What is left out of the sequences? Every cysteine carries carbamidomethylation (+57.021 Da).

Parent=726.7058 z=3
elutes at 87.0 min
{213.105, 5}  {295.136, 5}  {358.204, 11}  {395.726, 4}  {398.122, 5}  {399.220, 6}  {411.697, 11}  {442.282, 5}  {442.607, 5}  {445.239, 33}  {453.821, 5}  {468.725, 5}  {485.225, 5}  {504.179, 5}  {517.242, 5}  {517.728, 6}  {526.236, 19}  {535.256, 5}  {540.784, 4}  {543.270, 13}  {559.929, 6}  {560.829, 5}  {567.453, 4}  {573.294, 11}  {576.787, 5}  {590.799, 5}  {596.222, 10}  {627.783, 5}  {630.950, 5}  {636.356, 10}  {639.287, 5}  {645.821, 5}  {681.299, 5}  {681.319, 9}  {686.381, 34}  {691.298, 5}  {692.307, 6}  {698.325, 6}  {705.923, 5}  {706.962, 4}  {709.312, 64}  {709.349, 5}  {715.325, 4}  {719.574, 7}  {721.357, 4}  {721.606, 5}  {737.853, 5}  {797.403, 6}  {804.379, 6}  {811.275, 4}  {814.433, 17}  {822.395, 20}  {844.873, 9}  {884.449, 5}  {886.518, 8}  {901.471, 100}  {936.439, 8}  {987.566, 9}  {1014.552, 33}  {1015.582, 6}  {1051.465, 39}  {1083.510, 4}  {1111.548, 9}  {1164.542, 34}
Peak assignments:
358.204,y3 +PNK
445.239,y4 +S
573.294,y5 +Q
686.381,y6 +I
814.433,y7 +Q
901.471,y8 +S
1014.552,y9 +L
596.222,b5
709.312,b6 +L
822.395,b7 +I
411.697,b7(2+)
936.439,b8 +N
468.725,b8(2+)
1051.465,b9 +D
526.236,b9(2+)
1164.542,b10 +L
797.403,y7-17
884.449,y8-17
691.298,b6-18
804.379,b7-18
517.728,b9-17(2+)
737.853,b13-18(2+)
681.319,a6
Putative peptide: EHAEELINDLLSQIQSPNK
Confidence: 99%
Modifications: none
Intensity explained: 68%
Bonds covered: 12 of 18
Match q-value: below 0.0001
Protein match: Transketolase (LOC113094719, A0A6P6P4Q0)
Location: 267-285

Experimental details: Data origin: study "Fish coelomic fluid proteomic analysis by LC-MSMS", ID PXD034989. Protein cleavage by trypsin. The instrument used was timsTOF Pro.